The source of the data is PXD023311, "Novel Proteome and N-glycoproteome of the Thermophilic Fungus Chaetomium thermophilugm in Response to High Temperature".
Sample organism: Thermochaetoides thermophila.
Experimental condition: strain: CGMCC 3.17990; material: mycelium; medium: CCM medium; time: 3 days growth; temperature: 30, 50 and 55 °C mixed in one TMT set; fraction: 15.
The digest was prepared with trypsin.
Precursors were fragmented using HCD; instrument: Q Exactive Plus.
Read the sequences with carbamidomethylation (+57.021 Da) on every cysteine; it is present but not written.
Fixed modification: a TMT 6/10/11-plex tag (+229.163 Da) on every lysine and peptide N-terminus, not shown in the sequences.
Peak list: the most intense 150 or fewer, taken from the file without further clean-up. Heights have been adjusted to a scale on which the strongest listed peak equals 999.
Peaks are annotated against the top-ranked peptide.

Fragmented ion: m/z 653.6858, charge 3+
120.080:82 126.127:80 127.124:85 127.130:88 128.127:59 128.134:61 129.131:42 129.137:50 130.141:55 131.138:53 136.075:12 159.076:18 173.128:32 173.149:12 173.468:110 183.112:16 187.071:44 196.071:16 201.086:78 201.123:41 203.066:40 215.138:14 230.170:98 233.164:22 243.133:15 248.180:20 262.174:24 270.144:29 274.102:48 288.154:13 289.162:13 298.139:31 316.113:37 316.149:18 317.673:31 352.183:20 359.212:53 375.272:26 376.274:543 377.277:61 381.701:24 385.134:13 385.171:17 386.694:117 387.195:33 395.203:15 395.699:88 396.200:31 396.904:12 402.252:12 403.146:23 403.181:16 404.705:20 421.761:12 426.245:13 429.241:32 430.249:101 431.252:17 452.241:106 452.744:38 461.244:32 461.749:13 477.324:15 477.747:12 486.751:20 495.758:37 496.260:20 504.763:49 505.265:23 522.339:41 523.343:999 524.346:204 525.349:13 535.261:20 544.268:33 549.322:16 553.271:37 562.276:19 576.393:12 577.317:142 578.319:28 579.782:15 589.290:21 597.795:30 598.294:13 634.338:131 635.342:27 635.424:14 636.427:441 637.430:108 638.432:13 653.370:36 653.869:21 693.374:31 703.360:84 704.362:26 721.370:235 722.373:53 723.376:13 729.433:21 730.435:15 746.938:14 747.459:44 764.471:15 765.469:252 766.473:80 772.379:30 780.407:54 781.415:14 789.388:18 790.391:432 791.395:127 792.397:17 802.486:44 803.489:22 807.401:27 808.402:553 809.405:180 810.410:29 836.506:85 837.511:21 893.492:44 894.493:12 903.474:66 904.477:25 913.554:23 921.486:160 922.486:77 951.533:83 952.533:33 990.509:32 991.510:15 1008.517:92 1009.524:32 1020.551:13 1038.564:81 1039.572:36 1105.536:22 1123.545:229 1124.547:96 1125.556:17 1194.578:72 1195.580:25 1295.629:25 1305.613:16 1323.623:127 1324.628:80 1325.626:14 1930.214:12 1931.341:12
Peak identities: 376.274 = y1 +K, 523.343 = y2 +F, 262.174 = y2++, 636.427 = y3 +L, 765.469 = y4 +E, 836.506 = y5 +A, 951.533 = y6 +D, 1038.564 = y7 +S, 359.212 = b1 +E, 430.249 = b2 +A, 577.317 = b3 +F, 634.338 = b4 +G, 721.370 = b5 +S, 808.402 = b6 +S, 921.486 = b7 +L, 1008.517 = b8 +S, 1123.545 = b9 +D, 1194.578 = b10 +A, 1323.623 = b11 +E, 747.459 = y4-H2O, 1020.551 = y7-H2O, 703.360 = b5-H2O, 790.391 = b6-H2O, 903.474 = b7-H2O, 990.509 = b8-H2O, 1105.536 = b9-H2O, 1305.613 = b11-H2O, 402.252 = a2, 549.322 = a3, 693.374 = a5, 780.407 = a6, 893.492 = a7, 1295.629 = a11, 159.076 = internal-DA-CO, 173.128 = internal-SL-CO, 183.112 = internal-SL-H2O, 187.071 = internal-DA, 201.086 = internal-AE, 201.123 = internal-SL, 203.066 = internal-SD, 215.138 = internal-EL-CO, 243.133 = internal-EL, 270.144 = internal-SSL-H2O, 274.102 = internal-SDA, 288.154 = internal-SSL, 298.139 = internal-LSD-H2O, 316.113 = internal-DAE, 316.149 = internal-LSD, 403.146 = internal-SDAE, 403.181 = internal-SLSD, 120.080 = immonium F, 230.170 = tag ion, 126.127 = reporter ion, 127.124 = reporter ion, 127.130 = reporter ion, 128.127 = reporter ion, 128.134 = reporter ion, 129.131 = reporter ion, 129.137 = reporter ion, 130.141 = reporter ion, 131.138 = reporter ion, 377.277 = y1 isotope, 431.252 = b2 isotope, 524.346 = y2 isotope, 525.349 = y2 2nd isotope, 578.319 = b3 isotope, 635.342 = b4 isotope, 637.430 = y3 isotope, 638.432 = y3 2nd isotope, 704.362 = b5-H2O isotope, 722.373 = b5 isotope, 723.376 = b5 2nd isotope, 766.473 = y4 isotope, 781.415 = a6 isotope, 791.395 = b6-H2O isotope, 792.397 = b6-H2O 2nd isotope, 809.405 = b6 isotope, 810.410 = b6 2nd isotope, 837.511 = y5 isotope, 894.493 = a7 isotope, 904.477 = b7-H2O isotope, 922.486 = b7 isotope, 952.533 = y6 isotope, 991.510 = b8-H2O isotope, 1009.524 = b8 isotope, 1039.572 = y7 isotope, 1124.547 = b9 isotope, 1125.556 = b9 2nd isotope, 1195.580 = b10 isotope, 1324.628 = b11 isotope, 1325.626 = b11 2nd isotope
Peptide candidates:
1) EAFGSSLSDAELFK: very high, 99%
PTMs: only the fixed ones | Elemental formula: C83[13C]8H141N17[15N]2O28 | Share of listed intensity explained: 83% | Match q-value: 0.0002 | From protein: Phosphoribosylformylglycinamidine synthase (CTHT_0031290, G0S4K1) | Species: Chaetomium thermophilum